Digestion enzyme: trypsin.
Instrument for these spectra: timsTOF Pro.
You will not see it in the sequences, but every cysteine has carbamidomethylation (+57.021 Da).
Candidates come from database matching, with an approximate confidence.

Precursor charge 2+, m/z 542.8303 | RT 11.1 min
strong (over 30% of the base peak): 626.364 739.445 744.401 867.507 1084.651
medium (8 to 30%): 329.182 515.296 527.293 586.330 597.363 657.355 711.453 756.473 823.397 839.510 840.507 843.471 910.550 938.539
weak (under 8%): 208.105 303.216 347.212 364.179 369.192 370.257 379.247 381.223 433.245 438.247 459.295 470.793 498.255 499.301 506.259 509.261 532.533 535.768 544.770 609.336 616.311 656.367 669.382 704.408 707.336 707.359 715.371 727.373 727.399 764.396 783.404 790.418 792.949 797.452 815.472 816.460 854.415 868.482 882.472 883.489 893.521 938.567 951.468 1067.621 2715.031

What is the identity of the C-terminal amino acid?
The residue is lysine (K).

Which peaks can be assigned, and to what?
{"329.182": "y3-NH3", "370.257": "a3", "381.223": "b3-NH3", "459.295": "y4", "499.301": "a4", "527.293": "b4", "609.336": "b5-NH3", "626.364": "b5", "669.382": "y6-H2O", "711.453": "a6", "739.445": "b6", "797.452": "y7-H2O", "815.472": "y7", "839.510": "a7", "840.507": "a7 13C", "867.507": "b7", "910.550": "a8", "938.539": "b8", "1084.651": "precursor"}

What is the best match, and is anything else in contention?
- LRQEVLQAK | 0.99

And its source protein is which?
Activator of basal transcription 1 (EDS130_LOCUS35209, A0A814Q4K3, Adineta ricciae), residues 155 to 163 (shared; other genes: 5).

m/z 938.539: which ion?
m/z 938.539, ion b8, the first 8 residues (LRQEVLQA), charge 1+.

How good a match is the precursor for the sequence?
Expected m/z 542.8273; deviation +5.5 ppm.